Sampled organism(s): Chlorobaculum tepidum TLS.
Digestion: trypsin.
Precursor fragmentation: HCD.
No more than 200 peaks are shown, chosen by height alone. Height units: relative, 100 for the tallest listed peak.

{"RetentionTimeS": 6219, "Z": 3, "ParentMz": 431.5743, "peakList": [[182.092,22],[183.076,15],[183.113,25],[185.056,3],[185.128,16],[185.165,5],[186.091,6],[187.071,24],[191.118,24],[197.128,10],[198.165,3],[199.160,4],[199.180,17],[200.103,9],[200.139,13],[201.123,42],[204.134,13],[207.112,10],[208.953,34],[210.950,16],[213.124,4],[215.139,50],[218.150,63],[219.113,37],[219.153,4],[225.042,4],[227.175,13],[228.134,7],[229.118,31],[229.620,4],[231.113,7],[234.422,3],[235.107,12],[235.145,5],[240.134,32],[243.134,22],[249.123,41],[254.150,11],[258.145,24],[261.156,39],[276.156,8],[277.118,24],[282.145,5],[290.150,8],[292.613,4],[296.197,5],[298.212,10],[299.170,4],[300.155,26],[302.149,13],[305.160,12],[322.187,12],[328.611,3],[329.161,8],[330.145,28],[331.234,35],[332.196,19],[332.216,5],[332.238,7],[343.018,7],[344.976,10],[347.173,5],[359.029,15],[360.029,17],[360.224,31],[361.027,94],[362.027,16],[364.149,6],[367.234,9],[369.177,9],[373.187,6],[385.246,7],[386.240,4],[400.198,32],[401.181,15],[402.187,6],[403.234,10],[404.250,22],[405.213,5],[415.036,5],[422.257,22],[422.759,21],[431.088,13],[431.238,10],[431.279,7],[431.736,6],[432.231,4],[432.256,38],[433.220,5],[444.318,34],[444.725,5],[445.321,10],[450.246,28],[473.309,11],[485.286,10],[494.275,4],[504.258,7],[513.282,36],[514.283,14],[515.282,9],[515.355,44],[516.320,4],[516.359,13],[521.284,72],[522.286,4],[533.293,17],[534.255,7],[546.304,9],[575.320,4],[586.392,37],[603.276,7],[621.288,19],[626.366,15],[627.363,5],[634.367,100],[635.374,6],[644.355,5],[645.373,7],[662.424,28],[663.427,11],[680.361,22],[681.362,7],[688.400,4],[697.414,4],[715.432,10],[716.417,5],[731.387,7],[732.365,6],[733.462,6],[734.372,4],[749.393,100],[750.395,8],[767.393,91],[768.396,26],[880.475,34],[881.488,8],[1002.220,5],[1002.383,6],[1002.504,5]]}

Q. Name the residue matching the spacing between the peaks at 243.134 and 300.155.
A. Here the gap is 57.021, a match for glycine (G) with its residue mass of 57.021.

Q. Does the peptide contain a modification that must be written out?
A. None to report.

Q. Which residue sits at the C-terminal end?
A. Lysine, K.

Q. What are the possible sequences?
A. LEGLISFEKEK
Estimated probability: 99%

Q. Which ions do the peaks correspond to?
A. y2 = 276.156, y3 = 404.250, y4 = 533.293, y5 = 680.361, y6 = 767.393, y7 = 880.475, b2 = 243.134, b3 = 300.155, y2-H2O = 258.145, y3-H2O = 386.240, y4-H2O = 515.282, b3-H2O = 282.145, a2 = 215.139, internal SFE = 364.149, internal FEK = 405.213, internal FEKE = 534.255, y5 M+1 = 681.362, y6 M+1 = 768.396
Apparently also in the isolation window: QAFALLAK [z=2] - b2 = 200.103, y2 = 218.150, y3 = 331.234, b3 = 347.173, y4 = 444.318, y5 = 515.355, y6 = 662.424, y7 = 733.462